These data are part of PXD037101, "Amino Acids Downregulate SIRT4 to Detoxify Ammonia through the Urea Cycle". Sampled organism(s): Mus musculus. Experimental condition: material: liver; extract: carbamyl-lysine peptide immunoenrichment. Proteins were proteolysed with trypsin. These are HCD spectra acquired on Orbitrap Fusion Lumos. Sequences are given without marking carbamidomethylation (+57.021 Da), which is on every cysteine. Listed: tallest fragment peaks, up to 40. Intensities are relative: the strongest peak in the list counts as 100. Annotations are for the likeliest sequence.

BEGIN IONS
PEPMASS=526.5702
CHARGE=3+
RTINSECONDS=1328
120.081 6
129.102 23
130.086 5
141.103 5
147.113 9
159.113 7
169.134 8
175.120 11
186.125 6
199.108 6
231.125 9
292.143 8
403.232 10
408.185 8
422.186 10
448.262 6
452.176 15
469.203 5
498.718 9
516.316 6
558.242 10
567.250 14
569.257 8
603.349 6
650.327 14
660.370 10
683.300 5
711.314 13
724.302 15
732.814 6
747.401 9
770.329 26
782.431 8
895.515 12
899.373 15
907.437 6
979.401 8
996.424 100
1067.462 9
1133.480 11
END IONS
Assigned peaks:
m/z 175.120: y1
m/z 422.186: y3
m/z 569.257: y4
m/z 683.300: y5
m/z 770.329: y6
m/z 899.373: y7
m/z 996.424: y8
m/z 498.718: y8(2+)
m/z 1133.480: y9
m/z 567.250: y9(2+)
m/z 732.814: y11(2+)
m/z 979.401: y8-NH3
m/z 558.242: y9-H2O(2+)
m/z 724.302: y11-NH3(2+)
m/z 469.203: int CK[Carbamyl]H
m/z 120.081: imm. F
Best match: ICK[Carbamyl]HPESNFCSR
Confidence in the match: weak, 60%
Alternative assignments: [Carbamyl]-ICKHPESNFCSR (very weak, 30%)
Localization is not certain.
Source protein: Alcohol dehydrogenase 1 (Adh1, P00329)
Residues: 103-114
Organism: Mus musculus
Precursor neutral mass: 1576.689 Da